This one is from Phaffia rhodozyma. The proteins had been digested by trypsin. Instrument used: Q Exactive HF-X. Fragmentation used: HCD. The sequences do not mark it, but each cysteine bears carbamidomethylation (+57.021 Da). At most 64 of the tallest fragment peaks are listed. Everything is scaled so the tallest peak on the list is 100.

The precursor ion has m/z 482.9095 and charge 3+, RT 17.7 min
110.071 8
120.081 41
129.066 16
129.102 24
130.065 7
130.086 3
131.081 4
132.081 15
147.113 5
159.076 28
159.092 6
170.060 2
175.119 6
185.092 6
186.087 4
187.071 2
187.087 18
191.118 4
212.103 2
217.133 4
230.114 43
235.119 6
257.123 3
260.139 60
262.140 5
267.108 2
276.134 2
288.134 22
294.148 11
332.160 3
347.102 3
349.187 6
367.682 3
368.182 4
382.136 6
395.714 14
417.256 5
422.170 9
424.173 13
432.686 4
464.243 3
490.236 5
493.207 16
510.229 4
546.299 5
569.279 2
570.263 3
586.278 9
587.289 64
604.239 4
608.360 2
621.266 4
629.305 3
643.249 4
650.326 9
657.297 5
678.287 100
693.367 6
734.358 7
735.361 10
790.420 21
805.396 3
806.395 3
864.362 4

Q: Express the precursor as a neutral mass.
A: A neutral mass of 1445.707 Da follows from (m/z − 1.00728) × 3.

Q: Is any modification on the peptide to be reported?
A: Yes. Present: a diglycine remnant of ubiquitin on K9.

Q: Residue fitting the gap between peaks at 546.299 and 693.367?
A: A gap of 147.068 fits phenylalanine (F), residue mass 147.068.

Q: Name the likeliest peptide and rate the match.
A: FKDEHPFEK(gg)R
Reliability: confident, 99%

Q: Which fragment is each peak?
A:
imm(H): 110.071
imm(F): 120.081
y1+: 175.119
y5++: 395.714
y2+: 417.256
y6++: 464.243
y3+: 546.299
y8++: 586.278
a5+: 629.305
y9++: 650.326
b5+: 657.297
y4+: 693.367
y5+: 790.420
Another precursor seems to contribute: TWGQACDK (2+, m/z 483.21): y1+ 147.113, y2+ 262.140, b2+ 288.134, y3+ 422.170, y4+ 493.207, y5+ 621.266, y6+ 678.287, y7+ 864.362